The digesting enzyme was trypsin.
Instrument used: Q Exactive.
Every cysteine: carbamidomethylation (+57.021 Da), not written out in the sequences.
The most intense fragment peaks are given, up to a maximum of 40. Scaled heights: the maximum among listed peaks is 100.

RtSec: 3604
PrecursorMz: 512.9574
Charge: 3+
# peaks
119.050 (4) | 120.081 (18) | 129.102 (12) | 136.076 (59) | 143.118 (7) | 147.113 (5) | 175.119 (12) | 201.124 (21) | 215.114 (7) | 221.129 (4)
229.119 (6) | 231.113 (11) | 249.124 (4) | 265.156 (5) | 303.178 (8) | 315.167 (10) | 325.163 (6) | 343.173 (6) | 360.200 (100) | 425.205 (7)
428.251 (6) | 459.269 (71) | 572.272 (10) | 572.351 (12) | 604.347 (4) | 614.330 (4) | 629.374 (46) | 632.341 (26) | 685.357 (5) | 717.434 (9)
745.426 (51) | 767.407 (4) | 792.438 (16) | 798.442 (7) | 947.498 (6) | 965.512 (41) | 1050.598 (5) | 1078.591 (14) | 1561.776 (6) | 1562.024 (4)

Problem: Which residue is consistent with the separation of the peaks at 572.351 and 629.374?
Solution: The two peaks differ by 57.023; this matches glycine (G), residue mass 57.021.

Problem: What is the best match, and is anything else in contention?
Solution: KGEIFGLYGLVGAGR [0.99]

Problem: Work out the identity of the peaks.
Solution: 120.081: imm F, 136.076: imm Y, 175.119: y1, 215.114: y2-NH3, 303.178: y3, 315.167: b3, 343.173: y4-NH3, 360.200: y4, 428.251: b4, 459.269: y5, 572.351: y6, 604.347: a6, 614.330: b6-H2O, 629.374: y7, 632.341: b6, 717.434: a7, 745.426: b7, 792.438: y8, 947.498: b9-H2O, 965.512: b9, 1050.598: a10, 1078.591: b10

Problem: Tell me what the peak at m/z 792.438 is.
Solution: The ion y8 gives the peak at m/z 792.438; it corresponds to the last 8 residues (YGLVGAGR), charge 1+.

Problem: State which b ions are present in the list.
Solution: b3, b4, b6, b7, b9 and b10.

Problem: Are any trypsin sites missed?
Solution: It contains 1, located after K1.

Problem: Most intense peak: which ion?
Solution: The signal at m/z 360.200 corresponds to y4, namely the last 4 residues (GAGR), charge 1+.